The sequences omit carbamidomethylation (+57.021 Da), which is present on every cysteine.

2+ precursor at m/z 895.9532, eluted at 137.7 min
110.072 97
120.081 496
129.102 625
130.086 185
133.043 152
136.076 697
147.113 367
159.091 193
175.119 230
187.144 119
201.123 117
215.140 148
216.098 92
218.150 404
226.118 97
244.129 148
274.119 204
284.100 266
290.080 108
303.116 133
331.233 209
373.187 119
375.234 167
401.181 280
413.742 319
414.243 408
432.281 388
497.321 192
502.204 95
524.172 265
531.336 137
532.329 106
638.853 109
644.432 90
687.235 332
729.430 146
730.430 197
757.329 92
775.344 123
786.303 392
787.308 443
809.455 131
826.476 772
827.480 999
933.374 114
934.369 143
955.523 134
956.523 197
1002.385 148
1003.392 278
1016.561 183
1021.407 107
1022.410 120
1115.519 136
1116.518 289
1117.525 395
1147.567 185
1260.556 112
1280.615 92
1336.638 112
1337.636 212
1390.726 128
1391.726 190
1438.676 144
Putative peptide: [Formyl]-SWVDKMQEDLVTLAK - 80%
Measured neutral mass: 1789.892 Da
Peaks accounted for:
110.072 97 ?
120.081 496 ?
129.102 625 y1-18
130.086 185 y1-17
133.043 152 ?
136.076 697 ?
147.113 367 y1
159.091 193 Imm-W
175.119 230 ?
187.144 119 ?
201.123 117 y2-17
215.140 148 ?
216.098 92 ?
218.150 404 y2
226.118 97 ?
244.129 148 ?
274.119 204 a2
284.100 266 b2-18
290.080 108 ?
303.116 133 ?
331.233 209 y3
373.187 119 a3
375.234 167 ?
401.181 280 b3
413.742 319 ?
414.243 408 ?
432.281 388 y4
497.321 192 ?
502.204 95 ?
524.172 265 ?
531.336 137 ?
532.329 106 ?
638.853 109 ?
644.432 90 y6
687.235 332 ?
729.430 146 ?
730.430 197 ?
757.329 92 b6-18
775.344 123 b6
786.303 392 ?
787.308 443 ?
809.455 131 ?
826.476 772 ?
827.480 999 ?
933.374 114 ?
934.369 143 ?
955.523 134 ?
956.523 197 ?
1002.385 148 ?
1003.392 278 ?
1016.561 183 y9
1021.407 107 ?
1022.410 120 ?
1115.519 136 ?
1116.518 289 ?
1117.525 395 ?
1147.567 185 ?
1260.556 112 b10
1280.615 92 ?
1336.638 112 ?
1337.636 212 ?
1390.726 128 y12
1391.726 190 y12 iso1
1438.676 144 ?

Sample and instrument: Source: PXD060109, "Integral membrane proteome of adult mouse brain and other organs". The sample material stems from Mus musculus. The digesting enzyme was trypsin.